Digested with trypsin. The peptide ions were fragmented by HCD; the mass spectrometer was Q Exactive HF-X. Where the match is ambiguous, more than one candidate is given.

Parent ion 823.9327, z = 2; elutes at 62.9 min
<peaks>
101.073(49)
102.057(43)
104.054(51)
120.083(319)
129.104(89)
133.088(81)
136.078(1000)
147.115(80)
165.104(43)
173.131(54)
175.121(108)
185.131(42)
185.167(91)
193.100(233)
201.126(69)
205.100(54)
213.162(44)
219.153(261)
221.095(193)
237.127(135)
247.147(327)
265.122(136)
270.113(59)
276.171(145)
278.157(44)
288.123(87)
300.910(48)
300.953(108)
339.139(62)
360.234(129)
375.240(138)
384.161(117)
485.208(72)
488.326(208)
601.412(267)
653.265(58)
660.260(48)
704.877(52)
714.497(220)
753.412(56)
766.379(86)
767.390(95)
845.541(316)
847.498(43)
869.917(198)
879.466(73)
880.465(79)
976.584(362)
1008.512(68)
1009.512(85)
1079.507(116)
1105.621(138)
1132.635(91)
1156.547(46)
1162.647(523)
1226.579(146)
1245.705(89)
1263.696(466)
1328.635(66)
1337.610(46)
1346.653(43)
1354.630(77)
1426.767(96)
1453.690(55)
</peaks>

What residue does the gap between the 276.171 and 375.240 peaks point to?
The step is 99.069; valine (V) has residue mass 99.068 and matches it.

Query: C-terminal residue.
R (arginine).

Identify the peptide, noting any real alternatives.
GYYTGEMMIILVTR
Confidence: 99%

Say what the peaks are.
ion	m/z
y1 +R	175.12
y2 +T	276.17
y3 +V	375.24
y4 +L	488.33
y5 +I	601.41
y6 +I	714.50
y7 +M	845.54
y8 +M	976.58
y9 +E	1105.62
y10 +G	1162.65
y11 +T	1263.70
y12 +Y	1426.77
b2 +GY	221.10
b3 +Y	384.16
b4 +T	485.21
y12-18(2+)	704.88
b6-18	653.27
a2	193.10
internal-VT-28	173.13
internal-LV-28	185.17
internal-VT	201.13
internal-LV	213.16
internal-YT-28	237.13
internal-YT	265.12
internal-TGE-18	270.11
internal-TGE	288.12
imm E	102.06
imm M	104.05
imm Y	136.08

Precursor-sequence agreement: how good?
By calculation the m/z is 823.9177, which means an error of +18.2 ppm.

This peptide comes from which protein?
23S rRNA (Uracil(1939)-C(5))-methyltransferase RlmD (rlmD, A0AAW8R6R8, Carnobacterium divergens), residues 209 to 222 (not unique: other genes encoding it, 1).

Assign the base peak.
Ion imm Y is the peak at m/z 136.078: the immonium ion of tyrosine.

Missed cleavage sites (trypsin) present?
Missed cleavages: none.